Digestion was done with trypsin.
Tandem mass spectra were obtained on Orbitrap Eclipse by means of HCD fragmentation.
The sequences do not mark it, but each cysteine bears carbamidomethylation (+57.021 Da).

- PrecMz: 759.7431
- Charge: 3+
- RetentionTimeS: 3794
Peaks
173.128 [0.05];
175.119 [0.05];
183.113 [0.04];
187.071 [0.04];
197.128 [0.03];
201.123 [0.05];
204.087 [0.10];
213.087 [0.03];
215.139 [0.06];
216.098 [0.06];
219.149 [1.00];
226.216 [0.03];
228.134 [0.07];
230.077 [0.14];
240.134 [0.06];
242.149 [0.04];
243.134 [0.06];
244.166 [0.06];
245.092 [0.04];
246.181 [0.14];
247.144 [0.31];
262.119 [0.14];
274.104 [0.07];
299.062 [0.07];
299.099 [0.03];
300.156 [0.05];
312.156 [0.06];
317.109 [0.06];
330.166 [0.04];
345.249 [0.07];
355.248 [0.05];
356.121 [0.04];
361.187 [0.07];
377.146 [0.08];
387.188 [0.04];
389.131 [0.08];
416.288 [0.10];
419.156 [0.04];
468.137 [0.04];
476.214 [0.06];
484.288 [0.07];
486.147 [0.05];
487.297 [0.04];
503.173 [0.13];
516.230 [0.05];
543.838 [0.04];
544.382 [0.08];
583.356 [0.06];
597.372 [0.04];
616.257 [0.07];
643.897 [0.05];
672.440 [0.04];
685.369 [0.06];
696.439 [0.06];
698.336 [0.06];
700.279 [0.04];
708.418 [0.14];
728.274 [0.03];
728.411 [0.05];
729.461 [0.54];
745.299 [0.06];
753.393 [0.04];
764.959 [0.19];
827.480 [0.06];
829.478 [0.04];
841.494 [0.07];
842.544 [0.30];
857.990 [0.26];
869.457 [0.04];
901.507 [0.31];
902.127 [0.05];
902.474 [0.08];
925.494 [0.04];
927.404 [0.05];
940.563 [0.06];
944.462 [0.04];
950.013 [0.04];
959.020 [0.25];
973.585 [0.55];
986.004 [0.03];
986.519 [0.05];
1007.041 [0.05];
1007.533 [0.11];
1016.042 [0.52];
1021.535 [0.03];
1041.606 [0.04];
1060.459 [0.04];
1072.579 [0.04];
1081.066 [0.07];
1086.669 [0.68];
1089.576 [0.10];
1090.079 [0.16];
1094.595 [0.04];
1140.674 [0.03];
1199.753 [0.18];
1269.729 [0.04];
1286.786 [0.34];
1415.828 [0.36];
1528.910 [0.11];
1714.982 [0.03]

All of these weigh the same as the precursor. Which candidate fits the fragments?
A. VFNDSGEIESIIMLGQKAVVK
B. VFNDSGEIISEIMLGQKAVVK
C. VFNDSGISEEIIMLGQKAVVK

Choose A, VFNDSGEIESIIMLGQKAVVK. Ion matches (b and y): 29 for A, 26 for B and 23 for C.

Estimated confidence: 99%
Peaks accounted for: 173.128: y3++ | 183.113: int. SI-H2O | 187.071: int. GE | 201.123: int. SI | 215.139: int. EI-CO | 219.149: a2 | 230.077: int. ND | 243.134: int. EI | 246.181: y2 | 247.144: b2 | 262.119: int. FN | 274.104: int. SGE | 299.099: int. NDS-H2O | 300.156: int. GEI | 312.156: int. IES-H2O | 317.109: int. NDS | 330.166: int. IES | 345.249: y3 | 361.187: b3 | 377.146: int. FND | 387.188: int. SGEI | 389.131: int. DSGE | 416.288: y4 | 476.214: b4 | 487.297: y9++ | 543.838: y10++ | 544.382: y5 | 643.897: y12++ | 672.440: y6 | 708.418: y13++ | 729.461: y7 | 764.959: y14++ | 829.478: y15++ | 842.544: y8 | 857.990: y16++ | 901.507: y17++ | 950.013: y18-H2O++ | 959.020: y18++ | 973.585: y9 | 1007.041: y19-H2O++ | 1016.042: y19++ | 1060.459: b10-H2O | 1081.066: y20-NH3++ | 1086.669: y10 | 1089.576: y20++ | 1090.079: y20++ iso1 | 1199.753: y11 | 1286.786: y12 | 1415.828: y13 | 1528.910: y14 | 1714.982: y16